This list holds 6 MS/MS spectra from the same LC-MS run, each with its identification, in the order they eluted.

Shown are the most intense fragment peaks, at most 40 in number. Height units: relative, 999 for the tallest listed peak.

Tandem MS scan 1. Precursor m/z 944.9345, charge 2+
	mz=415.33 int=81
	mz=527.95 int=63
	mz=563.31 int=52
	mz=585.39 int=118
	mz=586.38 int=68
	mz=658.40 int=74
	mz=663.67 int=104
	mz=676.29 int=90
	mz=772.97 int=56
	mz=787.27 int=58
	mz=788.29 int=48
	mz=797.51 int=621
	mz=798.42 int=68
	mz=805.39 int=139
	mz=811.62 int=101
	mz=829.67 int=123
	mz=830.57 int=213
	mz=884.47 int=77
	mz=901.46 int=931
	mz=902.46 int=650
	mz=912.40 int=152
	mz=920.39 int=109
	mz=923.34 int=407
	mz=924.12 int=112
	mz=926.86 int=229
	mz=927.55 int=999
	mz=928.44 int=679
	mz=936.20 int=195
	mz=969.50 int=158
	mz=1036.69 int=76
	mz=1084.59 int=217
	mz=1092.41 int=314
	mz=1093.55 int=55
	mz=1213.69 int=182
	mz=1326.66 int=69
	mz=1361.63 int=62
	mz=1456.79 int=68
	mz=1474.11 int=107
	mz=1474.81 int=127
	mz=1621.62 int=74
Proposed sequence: ASQEFLEDGDPDGLFSR[+6.0201]
How sure: 99%
Elemental formula: C75[13C]6H119N21O31 | Theoretical neutral mass: 1887.8582 Da | Intensity explained: 38% | Measured neutral mass: 1887.854 Da
Marked peaks:
	mz=415.33 int=81 label=y3
	mz=527.95 int=63 label=n/a
	mz=563.31 int=52 label=b5
	mz=585.39 int=118 label=y5
	mz=586.38 int=68 label=n/a
	mz=658.40 int=74 label=b6-H2O
	mz=663.67 int=104 label=y12(2+)
	mz=676.29 int=90 label=b6
	mz=772.97 int=56 label=n/a
	mz=787.27 int=58 label=b7-H2O
	mz=788.29 int=48 label=n/a
	mz=797.51 int=621 label=y7
	mz=798.42 int=68 label=y7 13C
	mz=805.39 int=139 label=b7
	mz=811.62 int=101 label=n/a
	mz=829.67 int=123 label=n/a
	mz=830.57 int=213 label=n/a
	mz=884.47 int=77 label=n/a
	mz=901.46 int=931 label=n/a
	mz=902.46 int=650 label=n/a
	mz=912.40 int=152 label=y8
	mz=920.39 int=109 label=b8
	mz=923.34 int=407 label=n/a
	mz=924.12 int=112 label=n/a
	mz=926.86 int=229 label=n/a
	mz=927.55 int=999 label=n/a
	mz=928.44 int=679 label=n/a
	mz=936.20 int=195 label=parent-H2O(2+)
	mz=969.50 int=158 label=y9
	mz=1036.69 int=76 label=n/a
	mz=1084.59 int=217 label=y10
	mz=1092.41 int=314 label=b10
	mz=1093.55 int=55 label=b10 13C
	mz=1213.69 int=182 label=y11
	mz=1326.66 int=69 label=y12
	mz=1361.63 int=62 label=b13
	mz=1456.79 int=68 label=n/a
	mz=1474.11 int=107 label=n/a
	mz=1474.81 int=127 label=b14
	mz=1621.62 int=74 label=b15

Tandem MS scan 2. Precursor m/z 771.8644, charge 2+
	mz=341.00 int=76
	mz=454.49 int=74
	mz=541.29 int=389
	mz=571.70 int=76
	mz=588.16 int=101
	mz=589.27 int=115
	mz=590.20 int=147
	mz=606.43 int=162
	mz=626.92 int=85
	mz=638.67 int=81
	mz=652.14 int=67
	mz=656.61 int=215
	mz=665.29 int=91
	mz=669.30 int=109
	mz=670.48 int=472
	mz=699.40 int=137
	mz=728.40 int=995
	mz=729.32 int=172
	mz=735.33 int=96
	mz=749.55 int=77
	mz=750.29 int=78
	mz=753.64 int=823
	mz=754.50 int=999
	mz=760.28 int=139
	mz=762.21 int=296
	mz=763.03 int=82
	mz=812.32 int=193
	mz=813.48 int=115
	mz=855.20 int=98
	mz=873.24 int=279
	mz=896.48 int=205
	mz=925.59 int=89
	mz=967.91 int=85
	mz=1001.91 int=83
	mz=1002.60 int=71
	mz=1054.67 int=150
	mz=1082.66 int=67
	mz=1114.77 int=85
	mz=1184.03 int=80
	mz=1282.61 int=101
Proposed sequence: MEEADALIESLC[+57.0215]R[+6.0201]
How sure: 99%
Elemental formula: C56[13C]6H105N17O24S2 | Theoretical neutral mass: 1541.7161 Da | Intensity explained: 23% | Measured neutral mass: 1541.714 Da
Marked peaks:
	mz=341.00 int=76 label=y2
	mz=454.49 int=74 label=n/a
	mz=541.29 int=389 label=y4
	mz=571.70 int=76 label=n/a
	mz=588.16 int=101 label=n/a
	mz=589.27 int=115 label=n/a
	mz=590.20 int=147 label=n/a
	mz=606.43 int=162 label=n/a
	mz=626.92 int=85 label=n/a
	mz=638.67 int=81 label=n/a
	mz=652.14 int=67 label=n/a
	mz=656.61 int=215 label=n/a
	mz=665.29 int=91 label=n/a
	mz=669.30 int=109 label=n/a
	mz=670.48 int=472 label=y5
	mz=699.40 int=137 label=n/a
	mz=728.40 int=995 label=n/a
	mz=729.32 int=172 label=n/a
	mz=735.33 int=96 label=n/a
	mz=749.55 int=77 label=n/a
	mz=750.29 int=78 label=n/a
	mz=753.64 int=823 label=n/a
	mz=754.50 int=999 label=n/a
	mz=760.28 int=139 label=b7
	mz=762.21 int=296 label=n/a
	mz=763.03 int=82 label=n/a
	mz=812.32 int=193 label=n/a
	mz=813.48 int=115 label=n/a
	mz=855.20 int=98 label=n/a
	mz=873.24 int=279 label=b8
	mz=896.48 int=205 label=y7
	mz=925.59 int=89 label=n/a
	mz=967.91 int=85 label=n/a
	mz=1001.91 int=83 label=n/a
	mz=1002.60 int=71 label=b9
	mz=1054.67 int=150 label=n/a
	mz=1082.66 int=67 label=y9
	mz=1114.77 int=85 label=n/a
	mz=1184.03 int=80 label=n/a
	mz=1282.61 int=101 label=y11

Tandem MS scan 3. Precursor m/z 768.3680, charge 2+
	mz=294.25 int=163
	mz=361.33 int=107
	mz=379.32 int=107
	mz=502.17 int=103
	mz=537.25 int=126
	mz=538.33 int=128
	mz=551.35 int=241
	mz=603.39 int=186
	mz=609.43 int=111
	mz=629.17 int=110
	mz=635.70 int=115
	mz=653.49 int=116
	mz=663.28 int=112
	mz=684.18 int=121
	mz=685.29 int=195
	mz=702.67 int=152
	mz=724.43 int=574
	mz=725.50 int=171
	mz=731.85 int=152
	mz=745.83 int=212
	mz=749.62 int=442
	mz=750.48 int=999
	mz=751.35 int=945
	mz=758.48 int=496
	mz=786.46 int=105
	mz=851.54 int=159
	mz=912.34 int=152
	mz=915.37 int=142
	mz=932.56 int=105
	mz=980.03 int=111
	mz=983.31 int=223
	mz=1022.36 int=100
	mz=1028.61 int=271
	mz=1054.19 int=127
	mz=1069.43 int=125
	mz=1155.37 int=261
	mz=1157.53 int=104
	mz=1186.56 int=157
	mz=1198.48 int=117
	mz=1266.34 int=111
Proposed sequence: DYASALETFAEGQK[+6.0201]
How sure: 99%
Elemental formula: C61[13C]6H100N16O25 | Theoretical neutral mass: 1534.7247 Da | Intensity explained: 30% | Measured neutral mass: 1534.721 Da
Marked peaks:
	mz=294.25 int=163 label=n/a
	mz=361.33 int=107 label=n/a
	mz=379.32 int=107 label=n/a
	mz=502.17 int=103 label=n/a
	mz=537.25 int=126 label=n/a
	mz=538.33 int=128 label=y5
	mz=551.35 int=241 label=n/a
	mz=603.39 int=186 label=b6-H2O
	mz=609.43 int=111 label=n/a
	mz=629.17 int=110 label=n/a
	mz=635.70 int=115 label=n/a
	mz=653.49 int=116 label=n/a
	mz=663.28 int=112 label=n/a
	mz=684.18 int=121 label=n/a
	mz=685.29 int=195 label=y6
	mz=702.67 int=152 label=n/a
	mz=724.43 int=574 label=n/a
	mz=725.50 int=171 label=n/a
	mz=731.85 int=152 label=n/a
	mz=745.83 int=212 label=n/a
	mz=749.62 int=442 label=n/a
	mz=750.48 int=999 label=b7
	mz=751.35 int=945 label=n/a
	mz=758.48 int=496 label=n/a
	mz=786.46 int=105 label=y7
	mz=851.54 int=159 label=b8
	mz=912.34 int=152 label=n/a
	mz=915.37 int=142 label=y8
	mz=932.56 int=105 label=n/a
	mz=980.03 int=111 label=n/a
	mz=983.31 int=223 label=n/a
	mz=1022.36 int=100 label=n/a
	mz=1028.61 int=271 label=y9
	mz=1054.19 int=127 label=n/a
	mz=1069.43 int=125 label=b10
	mz=1155.37 int=261 label=n/a
	mz=1157.53 int=104 label=n/a
	mz=1186.56 int=157 label=y11
	mz=1198.48 int=117 label=b11
	mz=1266.34 int=111 label=n/a

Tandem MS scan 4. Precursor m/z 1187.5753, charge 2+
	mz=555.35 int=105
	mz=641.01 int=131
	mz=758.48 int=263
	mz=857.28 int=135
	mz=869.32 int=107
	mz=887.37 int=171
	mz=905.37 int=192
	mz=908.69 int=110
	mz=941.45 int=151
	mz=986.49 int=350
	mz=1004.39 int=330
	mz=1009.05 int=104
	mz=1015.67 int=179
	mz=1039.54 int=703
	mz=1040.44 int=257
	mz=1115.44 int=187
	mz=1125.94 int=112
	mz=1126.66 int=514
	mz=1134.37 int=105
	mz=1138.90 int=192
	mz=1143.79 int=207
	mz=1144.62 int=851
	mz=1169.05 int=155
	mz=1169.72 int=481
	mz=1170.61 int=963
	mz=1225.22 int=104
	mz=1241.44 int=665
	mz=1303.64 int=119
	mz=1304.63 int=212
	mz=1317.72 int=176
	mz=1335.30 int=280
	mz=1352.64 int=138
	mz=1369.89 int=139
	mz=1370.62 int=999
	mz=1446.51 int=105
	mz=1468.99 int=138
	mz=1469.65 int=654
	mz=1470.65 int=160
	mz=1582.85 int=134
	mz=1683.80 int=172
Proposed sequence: VESVFETLVEDSPEEESTLTK[+6.0201]
How sure: 90%
Elemental formula: C96[13C]6H162N22O42 | Theoretical neutral mass: 2373.1418 Da | Intensity explained: 53% | Measured neutral mass: 2373.136 Da
Marked peaks:
	mz=555.35 int=105 label=y5
	mz=641.01 int=131 label=n/a
	mz=758.48 int=263 label=n/a
	mz=857.28 int=135 label=n/a
	mz=869.32 int=107 label=n/a
	mz=887.37 int=171 label=b8-H2O
	mz=905.37 int=192 label=b8
	mz=908.69 int=110 label=n/a
	mz=941.45 int=151 label=n/a
	mz=986.49 int=350 label=b9-H2O
	mz=1004.39 int=330 label=b9
	mz=1009.05 int=104 label=n/a
	mz=1015.67 int=179 label=n/a
	mz=1039.54 int=703 label=y9
	mz=1040.44 int=257 label=y9 13C
	mz=1115.44 int=187 label=b10-H2O
	mz=1125.94 int=112 label=n/a
	mz=1126.66 int=514 label=y10
	mz=1134.37 int=105 label=n/a
	mz=1138.90 int=192 label=n/a
	mz=1143.79 int=207 label=n/a
	mz=1144.62 int=851 label=n/a
	mz=1169.05 int=155 label=n/a
	mz=1169.72 int=481 label=n/a
	mz=1170.61 int=963 label=n/a
	mz=1225.22 int=104 label=n/a
	mz=1241.44 int=665 label=y11
	mz=1303.64 int=119 label=n/a
	mz=1304.63 int=212 label=n/a
	mz=1317.72 int=176 label=b12-H2O
	mz=1335.30 int=280 label=n/a
	mz=1352.64 int=138 label=y12-H2O
	mz=1369.89 int=139 label=n/a
	mz=1370.62 int=999 label=y12
	mz=1446.51 int=105 label=n/a
	mz=1468.99 int=138 label=n/a
	mz=1469.65 int=654 label=y13
	mz=1470.65 int=160 label=y13 13C
	mz=1582.85 int=134 label=y14
	mz=1683.80 int=172 label=y15

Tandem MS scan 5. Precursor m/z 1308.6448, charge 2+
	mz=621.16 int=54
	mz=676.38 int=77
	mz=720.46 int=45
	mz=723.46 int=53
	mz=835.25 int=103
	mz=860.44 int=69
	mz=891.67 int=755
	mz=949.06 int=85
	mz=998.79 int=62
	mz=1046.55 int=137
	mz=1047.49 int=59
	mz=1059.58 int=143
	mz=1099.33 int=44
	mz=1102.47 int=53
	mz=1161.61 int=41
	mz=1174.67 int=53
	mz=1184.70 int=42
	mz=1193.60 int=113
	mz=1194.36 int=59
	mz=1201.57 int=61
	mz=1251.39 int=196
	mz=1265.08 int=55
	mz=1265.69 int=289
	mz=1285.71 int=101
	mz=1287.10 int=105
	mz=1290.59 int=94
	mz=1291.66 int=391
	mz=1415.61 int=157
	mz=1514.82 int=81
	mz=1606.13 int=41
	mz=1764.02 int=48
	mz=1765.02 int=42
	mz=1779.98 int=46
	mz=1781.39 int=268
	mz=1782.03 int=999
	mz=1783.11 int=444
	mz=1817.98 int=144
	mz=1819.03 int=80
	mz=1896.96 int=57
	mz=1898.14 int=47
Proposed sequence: DDVSGFVDPGLVLQDAQALHEAGEK[+6.0201]
How sure: 90%
Elemental formula: C107[13C]6H176N30O41 | Theoretical neutral mass: 2615.2811 Da | Intensity explained: 66% | Measured neutral mass: 2615.275 Da
Marked peaks:
	mz=621.16 int=54 label=b6
	mz=676.38 int=77 label=y6
	mz=720.46 int=45 label=b7
	mz=723.46 int=53 label=n/a
	mz=835.25 int=103 label=b8
	mz=860.44 int=69 label=y8
	mz=891.67 int=755 label=y17(2+)
	mz=949.06 int=85 label=y18(2+)
	mz=998.79 int=62 label=y19(2+)
	mz=1046.55 int=137 label=n/a
	mz=1047.49 int=59 label=n/a
	mz=1059.58 int=143 label=y10
	mz=1099.33 int=44 label=n/a
	mz=1102.47 int=53 label=b11
	mz=1161.61 int=41 label=n/a
	mz=1174.67 int=53 label=y11
	mz=1184.70 int=42 label=n/a
	mz=1193.60 int=113 label=y23(2+)
	mz=1194.36 int=59 label=n/a
	mz=1201.57 int=61 label=b12
	mz=1251.39 int=196 label=y24(2+)
	mz=1265.08 int=55 label=n/a
	mz=1265.69 int=289 label=n/a
	mz=1285.71 int=101 label=y12-NH3
	mz=1287.10 int=105 label=n/a
	mz=1290.59 int=94 label=n/a
	mz=1291.66 int=391 label=n/a
	mz=1415.61 int=157 label=y13
	mz=1514.82 int=81 label=y14
	mz=1606.13 int=41 label=n/a
	mz=1764.02 int=48 label=y17-H2O
	mz=1765.02 int=42 label=n/a
	mz=1779.98 int=46 label=n/a
	mz=1781.39 int=268 label=n/a
	mz=1782.03 int=999 label=y17
	mz=1783.11 int=444 label=y17 13C
	mz=1817.98 int=144 label=n/a
	mz=1819.03 int=80 label=n/a
	mz=1896.96 int=57 label=y18
	mz=1898.14 int=47 label=y18 13C

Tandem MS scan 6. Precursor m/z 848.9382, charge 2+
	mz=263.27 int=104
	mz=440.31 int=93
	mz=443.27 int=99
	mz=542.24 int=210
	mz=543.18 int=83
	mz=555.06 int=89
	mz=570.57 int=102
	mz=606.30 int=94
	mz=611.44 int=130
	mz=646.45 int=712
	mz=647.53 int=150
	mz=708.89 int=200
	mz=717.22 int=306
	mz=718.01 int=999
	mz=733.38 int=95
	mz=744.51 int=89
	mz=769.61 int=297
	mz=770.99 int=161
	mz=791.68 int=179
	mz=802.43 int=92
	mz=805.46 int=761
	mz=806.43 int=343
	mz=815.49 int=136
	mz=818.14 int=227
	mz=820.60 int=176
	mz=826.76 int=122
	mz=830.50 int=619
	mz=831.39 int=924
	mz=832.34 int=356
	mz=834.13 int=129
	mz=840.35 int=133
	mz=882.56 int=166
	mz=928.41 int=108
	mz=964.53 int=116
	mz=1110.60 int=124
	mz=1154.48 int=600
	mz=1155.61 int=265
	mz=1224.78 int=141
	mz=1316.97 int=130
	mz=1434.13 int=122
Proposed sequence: DFPLNDLLSATELDK[+6.0201]
How sure: 99%
Elemental formula: C69[13C]6H119N17O27 | Theoretical neutral mass: 1695.8663 Da | Intensity explained: 24% | Measured neutral mass: 1695.862 Da
Marked peaks:
	mz=263.27 int=104 label=b2
	mz=440.31 int=93 label=n/a
	mz=443.27 int=99 label=n/a
	mz=542.24 int=210 label=n/a
	mz=543.18 int=83 label=n/a
	mz=555.06 int=89 label=n/a
	mz=570.57 int=102 label=n/a
	mz=606.30 int=94 label=n/a
	mz=611.44 int=130 label=y5
	mz=646.45 int=712 label=n/a
	mz=647.53 int=150 label=n/a
	mz=708.89 int=200 label=n/a
	mz=717.22 int=306 label=n/a
	mz=718.01 int=999 label=y13(2+)
	mz=733.38 int=95 label=n/a
	mz=744.51 int=89 label=n/a
	mz=769.61 int=297 label=y7
	mz=770.99 int=161 label=n/a
	mz=791.68 int=179 label=y14(2+)
	mz=802.43 int=92 label=n/a
	mz=805.46 int=761 label=n/a
	mz=806.43 int=343 label=n/a
	mz=815.49 int=136 label=b7
	mz=818.14 int=227 label=n/a
	mz=820.60 int=176 label=n/a
	mz=826.76 int=122 label=n/a
	mz=830.50 int=619 label=n/a
	mz=831.39 int=924 label=n/a
	mz=832.34 int=356 label=n/a
	mz=834.13 int=129 label=n/a
	mz=840.35 int=133 label=parent-H2O(2+)
	mz=882.56 int=166 label=y8
	mz=928.41 int=108 label=n/a
	mz=964.53 int=116 label=n/a
	mz=1110.60 int=124 label=y10
	mz=1154.48 int=600 label=n/a
	mz=1155.61 int=265 label=n/a
	mz=1224.78 int=141 label=y11
	mz=1316.97 int=130 label=n/a
	mz=1434.13 int=122 label=n/a

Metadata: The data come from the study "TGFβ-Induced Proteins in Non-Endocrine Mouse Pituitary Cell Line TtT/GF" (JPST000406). The material is from Mus musculus. Conditions of this sample: strain: TtT/GF; material: cultured cells; silac mix: vehicle (light) and TGFβ (heavy); fraction: fraction 1. Digestion protease: trypsin. Instrument of acquisition: LTQ Orbitrap. Fragments were measured at unit resolution, so match them within 0.5 m/z.